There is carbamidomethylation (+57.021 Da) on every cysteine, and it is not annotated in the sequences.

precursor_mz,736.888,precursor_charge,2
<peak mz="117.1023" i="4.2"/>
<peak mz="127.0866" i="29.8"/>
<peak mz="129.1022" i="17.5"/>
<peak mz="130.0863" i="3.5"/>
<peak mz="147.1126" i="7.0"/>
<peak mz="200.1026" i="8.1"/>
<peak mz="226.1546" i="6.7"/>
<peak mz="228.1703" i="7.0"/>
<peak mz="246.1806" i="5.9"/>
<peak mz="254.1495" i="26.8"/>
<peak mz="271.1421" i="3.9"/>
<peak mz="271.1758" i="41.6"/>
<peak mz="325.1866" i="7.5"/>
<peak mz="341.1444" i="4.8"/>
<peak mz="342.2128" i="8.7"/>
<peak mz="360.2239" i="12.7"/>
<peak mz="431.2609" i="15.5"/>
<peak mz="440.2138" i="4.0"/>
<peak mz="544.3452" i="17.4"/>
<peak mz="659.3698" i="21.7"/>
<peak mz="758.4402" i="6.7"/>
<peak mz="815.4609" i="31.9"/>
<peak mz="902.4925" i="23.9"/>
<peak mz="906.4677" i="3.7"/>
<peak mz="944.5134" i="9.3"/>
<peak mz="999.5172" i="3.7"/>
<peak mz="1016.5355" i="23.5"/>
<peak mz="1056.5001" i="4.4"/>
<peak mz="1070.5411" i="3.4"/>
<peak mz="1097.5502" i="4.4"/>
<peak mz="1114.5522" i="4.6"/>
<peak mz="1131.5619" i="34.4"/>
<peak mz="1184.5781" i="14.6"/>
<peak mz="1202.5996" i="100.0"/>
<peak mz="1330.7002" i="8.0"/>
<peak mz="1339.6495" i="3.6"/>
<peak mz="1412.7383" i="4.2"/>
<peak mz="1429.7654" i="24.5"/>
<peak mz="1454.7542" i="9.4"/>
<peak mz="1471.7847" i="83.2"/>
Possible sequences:
  VK[Carbamyl]ADNSGVDLANVK	highly likely
PTMs: carbamylation on K2
Formula: C61H105N19O23
Theoretical neutral mass: 1471.7631 Da
Backbone bonds with an ion: 12 of 13
Order not fixed by the main ion series: V1-K2
Explained peaks:
<peak mz="117.1023" i="4.2"/> = n/a
<peak mz="127.0866" i="29.8"/> = n/a
<peak mz="129.1022" i="17.5"/> = y1-H2O
<peak mz="130.0863" i="3.5"/> = y1-NH3
<peak mz="147.1126" i="7.0"/> = y1
<peak mz="200.1026" i="8.1"/> = n/a
<peak mz="226.1546" i="6.7"/> = n/a
<peak mz="228.1703" i="7.0"/> = y2-H2O
<peak mz="246.1806" i="5.9"/> = y2
<peak mz="254.1495" i="26.8"/> = b2-NH3
<peak mz="271.1421" i="3.9"/> = n/a
<peak mz="271.1758" i="41.6"/> = b2
<peak mz="325.1866" i="7.5"/> = b3-NH3
<peak mz="341.1444" i="4.8"/> = n/a
<peak mz="342.2128" i="8.7"/> = b3
<peak mz="360.2239" i="12.7"/> = y3
<peak mz="431.2609" i="15.5"/> = y4
<peak mz="440.2138" i="4.0"/> = b4-NH3
<peak mz="544.3452" i="17.4"/> = y5
<peak mz="659.3698" i="21.7"/> = y6
<peak mz="758.4402" i="6.7"/> = y7
<peak mz="815.4609" i="31.9"/> = y8
<peak mz="902.4925" i="23.9"/> = y9
<peak mz="906.4677" i="3.7"/> = n/a
<peak mz="944.5134" i="9.3"/> = n/a
<peak mz="999.5172" i="3.7"/> = y10-NH3
<peak mz="1016.5355" i="23.5"/> = y10
<peak mz="1056.5001" i="4.4"/> = n/a
<peak mz="1070.5411" i="3.4"/> = n/a
<peak mz="1097.5502" i="4.4"/> = n/a
<peak mz="1114.5522" i="4.6"/> = n/a
<peak mz="1131.5619" i="34.4"/> = y11
<peak mz="1184.5781" i="14.6"/> = y12-H2O
<peak mz="1202.5996" i="100.0"/> = y12
<peak mz="1330.7002" i="8.0"/> = n/a
<peak mz="1339.6495" i="3.6"/> = n/a
<peak mz="1412.7383" i="4.2"/> = n/a
<peak mz="1429.7654" i="24.5"/> = n/a
<peak mz="1454.7542" i="9.4"/> = n/a
<peak mz="1471.7847" i="83.2"/> = n/a

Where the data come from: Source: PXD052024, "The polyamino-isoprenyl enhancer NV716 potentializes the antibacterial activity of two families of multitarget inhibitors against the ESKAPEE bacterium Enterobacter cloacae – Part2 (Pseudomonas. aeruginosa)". Sample: Pseudomonas aeruginosa BWHPSA046. Target proteins of the cyclophostin/cyclipostin analog inhibitor probe CyC32yne were captured from a total lysate of Pseudomonas aeruginosa PAO1 by click-chemistry activity-based protein profiling. Probe-treated lysate was compared with a DMSO control lysate by label-free proteomics. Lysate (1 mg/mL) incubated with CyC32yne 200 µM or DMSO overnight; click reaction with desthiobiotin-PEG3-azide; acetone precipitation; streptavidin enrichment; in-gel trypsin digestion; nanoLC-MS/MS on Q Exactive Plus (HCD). Experimental condition: strain: PAO1; material: total cell lysate; extract: streptavidin enrichment of desthiobiotin-clicked proteins. Digest: trypsin. Mass spectrometer: Q Exactive Plus. Multiply charged fragments may be listed at their singly charged m/z, since the data were charge-deconvoluted.